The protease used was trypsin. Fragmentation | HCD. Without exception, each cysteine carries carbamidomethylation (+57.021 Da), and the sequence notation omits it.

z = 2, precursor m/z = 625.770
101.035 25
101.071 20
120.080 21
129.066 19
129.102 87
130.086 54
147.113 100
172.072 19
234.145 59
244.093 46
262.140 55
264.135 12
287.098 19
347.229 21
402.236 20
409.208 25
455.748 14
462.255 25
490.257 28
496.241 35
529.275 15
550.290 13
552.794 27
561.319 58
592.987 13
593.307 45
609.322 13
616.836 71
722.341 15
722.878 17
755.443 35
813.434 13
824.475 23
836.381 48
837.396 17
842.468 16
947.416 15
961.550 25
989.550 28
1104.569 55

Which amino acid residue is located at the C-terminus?
Lysine, symbol K.

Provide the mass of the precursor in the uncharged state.
The expression (m/z − 1.00728) × 2 evaluates to 1249.525 Da.

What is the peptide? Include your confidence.
[+43.0058]-GADQNEMDISK
Probability: 0.99

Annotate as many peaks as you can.
ion	m/z
y1	147.11
y1-18	129.10
y2	234.15
y1-17	130.09
y7	836.38
b1	101.04
y4	462.26
y3	347.23
immonium Q	101.07
b2	172.07
b3	287.10
y6	722.34
y8-17	947.42

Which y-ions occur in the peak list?
y1, y2, y3, y4, y6 and y7.

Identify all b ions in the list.
b1, b2 and b3.

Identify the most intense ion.
m/z 147.113 is identified as y1, representing the last residue (K), charge 1+.

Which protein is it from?
Nucleosome-remodeling factor subunit BPTF (BPTF, Q12830), residues 1106 to 1116.